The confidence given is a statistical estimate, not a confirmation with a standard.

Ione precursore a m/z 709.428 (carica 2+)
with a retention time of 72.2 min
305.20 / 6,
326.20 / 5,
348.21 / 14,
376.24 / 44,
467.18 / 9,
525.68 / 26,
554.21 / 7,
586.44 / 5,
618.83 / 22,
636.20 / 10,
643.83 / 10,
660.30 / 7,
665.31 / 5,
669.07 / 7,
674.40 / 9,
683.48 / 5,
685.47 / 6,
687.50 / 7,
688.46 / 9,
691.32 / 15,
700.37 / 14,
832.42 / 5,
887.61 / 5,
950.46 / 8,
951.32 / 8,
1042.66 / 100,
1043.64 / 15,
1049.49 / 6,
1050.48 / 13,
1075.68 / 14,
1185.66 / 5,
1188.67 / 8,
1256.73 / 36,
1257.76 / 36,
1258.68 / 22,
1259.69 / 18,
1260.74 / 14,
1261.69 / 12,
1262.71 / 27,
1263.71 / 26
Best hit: (+304.21)-APLVTFAAPAR (highly likely)
PTMs: a TMTpro tag on the N-terminus; Calculated mass: 1416.8414 Da; Share of listed intensity explained: 36%; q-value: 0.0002; Protein match: Htaa domain-containing protein (KY5_2269c, A0A291Q726); Location: 350-360; Precursor neutral mass: 1416.841 Da
Fragment annotation: {"y10": 1042.66, "b1": 376.24, "y10 isotope": 1043.64, "a1": 348.21, "b8": 1075.68, "parent-H2O^2": 700.37, "b4": 685.47, "y8": 832.42, "b3": 586.44, "y3-NH3": 326.20}

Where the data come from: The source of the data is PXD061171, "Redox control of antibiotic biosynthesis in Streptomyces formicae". Material from Streptomyces formicae was analysed. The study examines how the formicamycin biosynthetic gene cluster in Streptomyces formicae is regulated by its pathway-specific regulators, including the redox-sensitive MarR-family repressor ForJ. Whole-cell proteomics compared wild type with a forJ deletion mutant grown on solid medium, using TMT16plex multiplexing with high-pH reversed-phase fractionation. Sample details: material: whole-cell biomass; medium: SFM agar; time: 5 days growth. Digestion was done with trypsin. Fragmentation was carried out by CID, with Orbitrap Eclipse as the instrument. MS2 resolution: low (0.5 m/z tolerance).